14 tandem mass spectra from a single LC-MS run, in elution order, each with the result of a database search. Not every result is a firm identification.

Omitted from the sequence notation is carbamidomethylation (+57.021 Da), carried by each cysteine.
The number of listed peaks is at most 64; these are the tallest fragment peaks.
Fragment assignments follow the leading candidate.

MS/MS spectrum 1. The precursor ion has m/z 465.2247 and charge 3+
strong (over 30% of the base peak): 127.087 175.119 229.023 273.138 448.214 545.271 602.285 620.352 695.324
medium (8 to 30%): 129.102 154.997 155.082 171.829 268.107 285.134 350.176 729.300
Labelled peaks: 175.12 [y1], 448.21 [y4], 545.27 [y5], 273.14 [y5 2+], 602.29 [y6], 350.18 [y7 2+], 285.13 [b2], 695.32 [b8], 127.09 [PG-CO internal], 155.08 [PG internal]
Plausible peptides:
  FHPGAGAGPGPGTDR (90%)

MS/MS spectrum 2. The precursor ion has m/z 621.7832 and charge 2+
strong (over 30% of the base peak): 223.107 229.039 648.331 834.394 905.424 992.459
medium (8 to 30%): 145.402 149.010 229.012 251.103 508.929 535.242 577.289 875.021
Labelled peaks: 577.29 [y5], 648.33 [y6], 834.39 [y8], 905.42 [y9], 992.46 [y10], 251.10 [b2], 223.11 [a2]
Plausible peptides:
  SYSAGEASEVSR (90%)

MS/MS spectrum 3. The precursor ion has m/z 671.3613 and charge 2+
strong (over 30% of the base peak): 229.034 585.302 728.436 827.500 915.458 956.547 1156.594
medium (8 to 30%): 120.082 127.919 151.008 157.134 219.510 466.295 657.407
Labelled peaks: 657.41 [y6], 728.44 [y7], 827.50 [y8], 956.55 [y9]
Plausible peptides:
  EQQEVAAAVIQR (90%)

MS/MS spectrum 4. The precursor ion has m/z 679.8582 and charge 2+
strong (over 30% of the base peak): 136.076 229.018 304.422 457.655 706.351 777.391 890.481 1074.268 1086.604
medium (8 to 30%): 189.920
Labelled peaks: 706.35 [y6], 777.39 [y7], 890.48 [y8], 1086.60 [y10]
Plausible peptides:
  ASNPVIAAQLCSK (90%)

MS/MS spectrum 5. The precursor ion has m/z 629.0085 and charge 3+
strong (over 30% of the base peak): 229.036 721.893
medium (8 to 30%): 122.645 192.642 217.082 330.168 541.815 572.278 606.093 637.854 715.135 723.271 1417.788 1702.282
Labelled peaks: 637.85 [y12 2+], 721.89 [y14 2+], 217.08 [b2], 330.17 [b3]
Plausible peptides:
  SEILPASLQSATARPTSR (60%)

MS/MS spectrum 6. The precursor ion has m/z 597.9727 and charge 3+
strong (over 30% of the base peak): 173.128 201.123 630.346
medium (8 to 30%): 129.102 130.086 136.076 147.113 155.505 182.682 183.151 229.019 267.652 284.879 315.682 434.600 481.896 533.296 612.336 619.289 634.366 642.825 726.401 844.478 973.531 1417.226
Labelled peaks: 147.11 [y1], 533.30 [y4], 630.35 [y5], 315.68 [y5 2+], 844.48 [y7], 973.53 [y8], 201.12 [b2], 129.10 [y1-H2O], 130.09 [y1-NH3], 612.34 [y5-H2O], 726.40 [y6-NH3], 173.13 [a2]
Plausible peptides:
  SIM(+15.99)TEQLETIPKEEK (90%)

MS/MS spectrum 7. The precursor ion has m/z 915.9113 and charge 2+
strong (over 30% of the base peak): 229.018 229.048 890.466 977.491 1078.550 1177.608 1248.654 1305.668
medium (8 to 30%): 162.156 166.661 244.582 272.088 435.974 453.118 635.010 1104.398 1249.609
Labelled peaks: 890.47 [y8], 977.49 [y9], 1078.55 [y10], 1177.61 [y11], 1248.65 [y12], 1305.67 [y13]
Plausible peptides:
  DCSYGAVTSPTSTLESR (90%)

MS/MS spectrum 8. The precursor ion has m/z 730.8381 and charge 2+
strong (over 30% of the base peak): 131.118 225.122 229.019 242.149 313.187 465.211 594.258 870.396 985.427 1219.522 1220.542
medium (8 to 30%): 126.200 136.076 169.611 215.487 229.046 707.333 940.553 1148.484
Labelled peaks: 465.21 [y4], 594.26 [y5], 707.33 [y6], 870.40 [y7], 985.43 [y8], 1148.48 [y9], 1219.52 [y10], 242.15 [b2], 313.19 [b3], 225.12 [b2-NH3], 136.08 [imm. Y]
Plausible peptides:
  IQAYDYLECSAK (99%)

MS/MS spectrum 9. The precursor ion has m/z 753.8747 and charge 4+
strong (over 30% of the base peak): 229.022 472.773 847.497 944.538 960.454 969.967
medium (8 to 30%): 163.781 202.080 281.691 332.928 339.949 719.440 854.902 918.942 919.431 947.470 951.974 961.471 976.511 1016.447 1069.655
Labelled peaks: 719.44 [y7], 847.50 [y9], 944.54 [y10], 472.77 [y10 2+], 1016.45 [b10], 854.90 [b17 2+], 918.94 [b18 2+], 960.45 [b19-H2O 2+]
Plausible peptides:
  YSSHAEAQAAINALHGSQTMPGASSSLVVK (60%)

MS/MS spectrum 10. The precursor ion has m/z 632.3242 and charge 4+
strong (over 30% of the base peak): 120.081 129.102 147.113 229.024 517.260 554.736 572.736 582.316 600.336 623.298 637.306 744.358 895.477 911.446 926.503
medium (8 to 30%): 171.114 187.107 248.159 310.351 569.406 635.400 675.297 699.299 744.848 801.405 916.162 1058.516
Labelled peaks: 147.11 [y1], 248.16 [y2], 911.45 [y8], 1058.52 [y9], 637.31 [y11 2+], 744.36 [y13 2+], 600.34 [b6], 926.50 [b9], 129.10 [y1-H2O], 120.08 [imm. F]
Plausible peptides:
  KLGDVSPTQIDVSQFGSFKEDTK (90%)

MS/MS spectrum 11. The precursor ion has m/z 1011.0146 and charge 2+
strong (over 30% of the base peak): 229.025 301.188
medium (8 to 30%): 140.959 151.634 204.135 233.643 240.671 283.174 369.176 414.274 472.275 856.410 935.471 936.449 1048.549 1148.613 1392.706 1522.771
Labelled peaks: 204.14 [y2], 301.19 [y3], 414.27 [y4], 935.47 [y8], 1048.55 [y9], 1392.71 [y13], 369.18 [b4-H2O], 856.41 [b9-H2O]
Plausible peptides:
  VGETIESGTVIFCDVLPGK (90%)

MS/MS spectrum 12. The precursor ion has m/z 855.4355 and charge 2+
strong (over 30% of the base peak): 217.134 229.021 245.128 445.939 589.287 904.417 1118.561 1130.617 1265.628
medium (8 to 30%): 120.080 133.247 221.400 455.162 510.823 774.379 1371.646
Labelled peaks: 589.29 [y5], 904.42 [y8], 1118.56 [y10], 1265.63 [y11], 120.08 [imm. F]
Plausible peptides:
  LSPFFTLDLSPTEDK (90%)

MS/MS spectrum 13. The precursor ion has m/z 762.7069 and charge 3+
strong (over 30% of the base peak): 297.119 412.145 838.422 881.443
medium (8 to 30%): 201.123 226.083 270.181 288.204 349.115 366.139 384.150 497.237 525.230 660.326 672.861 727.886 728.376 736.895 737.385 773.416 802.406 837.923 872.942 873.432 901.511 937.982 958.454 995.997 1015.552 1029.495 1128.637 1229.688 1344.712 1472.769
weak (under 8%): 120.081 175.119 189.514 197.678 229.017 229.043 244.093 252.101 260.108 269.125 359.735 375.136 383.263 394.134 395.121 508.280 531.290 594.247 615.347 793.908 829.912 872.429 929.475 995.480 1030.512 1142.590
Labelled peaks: 175.12 [y1], 288.20 [y2], 531.29 [y4], 660.33 [y5], 773.42 [y6], 901.51 [y7], 1015.55 [y8], 508.28 [y8 2+], 1128.64 [y9], 1229.69 [y10], 615.35 [y10 2+], 1344.71 [y11], 672.86 [y11 2+], 1472.77 [y12], 736.90 [y12 2+], 802.41 [y13 2+], 837.92 [y14 2+], 881.44 [y15 2+], 937.98 [y16 2+], 226.08 [b2], 297.12 [b3], 412.15 [b4], 525.23 [b5], 727.89 [y12-H2O 2+], 728.38 [y12-NH3 2+], 872.43 [y15-H2O 2+], 872.94 [y15-NH3 2+], 929.48 [y16-NH3 2+], 394.13 [b4-H2O], 395.12 [b4-NH3], 594.25 [b6-H2O], 269.13 [a3], 384.15 [a4], 497.24 [a5], 201.12 [IS internal], 244.09 [QD internal], 260.11 [MQ internal], 375.14 [MQD internal], 838.42 [y14 2+ 13C]
Plausible peptides:
  (-17.03)-QNADISAMQDTINKLENELR (99%)

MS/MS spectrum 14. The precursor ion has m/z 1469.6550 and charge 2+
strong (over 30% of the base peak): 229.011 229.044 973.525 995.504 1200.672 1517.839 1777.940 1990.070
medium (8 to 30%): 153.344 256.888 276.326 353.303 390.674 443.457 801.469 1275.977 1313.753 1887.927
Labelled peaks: 973.53 [y9], 1200.67 [y11], 1313.75 [y12], 1517.84 [y14], 1777.94 [y16], 995.50 [y18 2+]
Plausible peptides:
  DTDDDEEEPDPYGFIVQTAEIAEIAR (60%)

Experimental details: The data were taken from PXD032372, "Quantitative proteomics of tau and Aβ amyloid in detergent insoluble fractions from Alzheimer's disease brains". The sample originates from Homo sapiens. Sample conditions: material: frontal cortex; clinical group: Alzheimer's disease. Digestion: trypsin. The instrument in this experiment was Orbitrap Eclipse; ions were fragmented by HCD.